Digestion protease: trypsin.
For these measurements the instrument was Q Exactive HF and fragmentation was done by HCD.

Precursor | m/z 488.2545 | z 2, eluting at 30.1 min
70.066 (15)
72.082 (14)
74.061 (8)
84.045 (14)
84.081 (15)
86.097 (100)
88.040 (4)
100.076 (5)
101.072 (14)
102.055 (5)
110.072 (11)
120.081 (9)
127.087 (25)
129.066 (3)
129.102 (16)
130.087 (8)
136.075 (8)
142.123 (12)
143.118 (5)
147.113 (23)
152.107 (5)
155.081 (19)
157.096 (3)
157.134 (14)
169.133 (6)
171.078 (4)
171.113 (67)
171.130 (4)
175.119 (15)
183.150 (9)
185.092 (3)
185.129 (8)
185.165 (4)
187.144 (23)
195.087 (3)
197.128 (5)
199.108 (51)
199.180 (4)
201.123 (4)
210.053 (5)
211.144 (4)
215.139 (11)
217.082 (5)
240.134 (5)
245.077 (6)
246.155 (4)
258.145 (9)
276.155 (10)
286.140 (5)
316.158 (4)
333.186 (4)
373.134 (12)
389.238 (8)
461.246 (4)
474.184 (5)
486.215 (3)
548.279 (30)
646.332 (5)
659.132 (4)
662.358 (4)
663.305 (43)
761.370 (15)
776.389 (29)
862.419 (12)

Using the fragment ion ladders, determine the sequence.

Precursor m/z = 488.2545, charge = 2+, neutral mass = 974.494 Da.

Reading the y ions from the C-terminus, with water plus a proton (19.018) as the start:
y1 147.113: +128.095 = K
y2 276.155: +129.042 = E
y3 389.238: +113.083 = L/I
y(n) 761.370: +372.132 = an unresolved gap
y(n) 862.419: +101.049 = T
Gap between the last y ion and the whole peptide (MH+): 113.08 = L/I

Combined: LT<gap 372.132>LEK. These steps give only the mass of each gap. L stands for leucine or isoleucine, which have the same mass.

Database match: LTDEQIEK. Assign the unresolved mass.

372.132: DEQ, 372.128 by calculation
Its calculated mass is 974.492 Da, and the precursor gives 974.494.

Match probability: 99%
Fragment ions:
m/z 74.061: imm T
m/z 84.045: imm E-H2O
m/z 84.081: imm K-NH3
m/z 86.097: imm L/I
m/z 88.040: imm D
m/z 101.072: imm Q
m/z 102.055: imm E
m/z 129.102: y1-H2O
m/z 130.087: y1-NH3
m/z 147.113: y1
m/z 187.144: a2
m/z 197.128: b2-H2O
m/z 215.139: b2
m/z 258.145: y2-H2O
m/z 276.155: y2
m/z 373.134: int(DEQ)
m/z 389.238: y3
m/z 474.184: int(TDEQ)
m/z 486.215: int(DEQI)
m/z 761.370: y6
m/z 862.419: y7